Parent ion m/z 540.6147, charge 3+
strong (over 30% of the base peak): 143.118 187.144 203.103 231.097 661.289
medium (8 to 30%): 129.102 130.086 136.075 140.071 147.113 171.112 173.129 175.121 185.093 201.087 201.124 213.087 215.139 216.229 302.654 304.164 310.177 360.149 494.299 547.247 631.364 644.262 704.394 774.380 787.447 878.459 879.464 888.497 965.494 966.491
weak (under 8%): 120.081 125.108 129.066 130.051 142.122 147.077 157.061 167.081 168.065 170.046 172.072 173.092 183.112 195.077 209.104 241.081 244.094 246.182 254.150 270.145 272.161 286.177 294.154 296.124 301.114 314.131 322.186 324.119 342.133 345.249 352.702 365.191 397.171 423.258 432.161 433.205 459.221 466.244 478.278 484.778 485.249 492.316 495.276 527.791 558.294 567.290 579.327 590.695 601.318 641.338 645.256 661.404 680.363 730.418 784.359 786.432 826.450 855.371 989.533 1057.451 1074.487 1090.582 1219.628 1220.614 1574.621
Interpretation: GITEETTTGVHALYK 0.99
Explained intensity: 33%
Bonds covered: 13 of 14
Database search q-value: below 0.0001
Taxon: Echinococcus multilocularis
Measured neutral mass: 1618.822 Da
Stretches of unproven order: G1-I2
Assigned peaks: 129.102 is y1-H2O+; 130.086 is y1-NH3+; 136.075 is imm(Y); 143.118 is a2+; 147.077 is y2-NH3++; 147.113 is y1+; 171.112 is b2+; 254.150 is b3-H2O+; 272.161 is b3+; 294.154 is internal GVH; 310.177 is y2+; 322.186 is internal HAL; 365.191 is internal GVHA; 423.258 is y3+; 485.249 is internal HALY; 494.299 is y4+; 495.276 is y9++; 601.318 is y11-H2O++; 631.364 is y5+; 730.418 is y6+; 787.447 is y7+; 888.497 is y8+; 989.533 is y9+; 1090.582 is y10+; 1219.628 is y11+
Further peaks fit a co-eluting peptide: LSSSPDFVVK [z=2] - 201.124 is b2+; 246.182 is y2+; 345.249 is y3+; 492.316 is y4+; 704.394 is y6+; 878.459 is y8+; 965.494 is y9+

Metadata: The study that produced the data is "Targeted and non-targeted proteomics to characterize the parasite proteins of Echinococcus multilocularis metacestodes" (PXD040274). Sample origin: Echinococcus multilocularis. Experimental condition: material: metacestode vesicle tissue; method: nanoLC C18, Q Exactive, data-dependent label-free. Protease used: trypsin. Fragmentation: HCD.